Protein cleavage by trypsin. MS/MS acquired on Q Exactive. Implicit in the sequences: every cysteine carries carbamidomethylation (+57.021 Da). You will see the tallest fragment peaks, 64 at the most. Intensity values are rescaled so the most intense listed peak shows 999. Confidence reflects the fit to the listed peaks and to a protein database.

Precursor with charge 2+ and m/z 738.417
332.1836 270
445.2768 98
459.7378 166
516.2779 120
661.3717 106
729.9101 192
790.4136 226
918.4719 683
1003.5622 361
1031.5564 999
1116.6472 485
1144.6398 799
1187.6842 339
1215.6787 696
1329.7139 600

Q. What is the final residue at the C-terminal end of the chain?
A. Lysine, written K.

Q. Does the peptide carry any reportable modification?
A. The answer is no.

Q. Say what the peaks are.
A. 445.2768: y4; 661.3717: b5; 790.4136: b6; 918.4719: b7; 459.7378: b7^2; 1031.5564: b8; 516.2779: b8^2; 1144.6398: b9; 1215.6787: b10; 1329.7139: b11; 1003.5622: a8; 1116.6472: a9; 1187.6842: a10; 729.9101: precursor-17^2

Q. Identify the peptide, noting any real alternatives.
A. IRDLYEQLIANK - firm, 99%

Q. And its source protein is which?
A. Phosphoribulokinase, chloroplastic (At1g32060, P25697), residues 375 to 386.